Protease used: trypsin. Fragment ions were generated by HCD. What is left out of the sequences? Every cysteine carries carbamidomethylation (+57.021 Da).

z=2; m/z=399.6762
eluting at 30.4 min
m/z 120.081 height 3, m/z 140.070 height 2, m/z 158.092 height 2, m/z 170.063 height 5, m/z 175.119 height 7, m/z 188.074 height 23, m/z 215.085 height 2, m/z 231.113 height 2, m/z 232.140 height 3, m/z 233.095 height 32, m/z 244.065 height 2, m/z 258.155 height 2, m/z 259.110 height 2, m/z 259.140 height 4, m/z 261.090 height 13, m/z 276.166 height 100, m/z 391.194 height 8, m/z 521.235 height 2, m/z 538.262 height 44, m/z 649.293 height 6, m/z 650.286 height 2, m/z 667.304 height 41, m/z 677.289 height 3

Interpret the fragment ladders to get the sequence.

Precursor neutral mass is 797.338 Da (m/z 399.6762, charge state 2+).

Take water plus a proton (19.018) as the start and read the y series from the C-terminus:
y1 175.119: +156.101 = R
y2 276.166: +101.047 = T
y3 391.194: +115.028 = D
y4 538.262: +147.068 = F
y5 667.304: +129.042 = E
Subtracting the last y ion from MH+: 131.04 = M

We match the spectrum to MEFDTR, calculated mass 797.338 Da.

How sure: 99%
What each peak is: immonium F at 120.081, y1-NH3 at 158.092, y1 at 175.119, a2 at 233.095, y2-H2O at 258.155, y2-NH3 at 259.140, b2 at 261.090, y2 at 276.166, y3 at 391.194, y4-NH3 at 521.235, y4 at 538.262, y5-H2O at 649.293, y5 at 667.304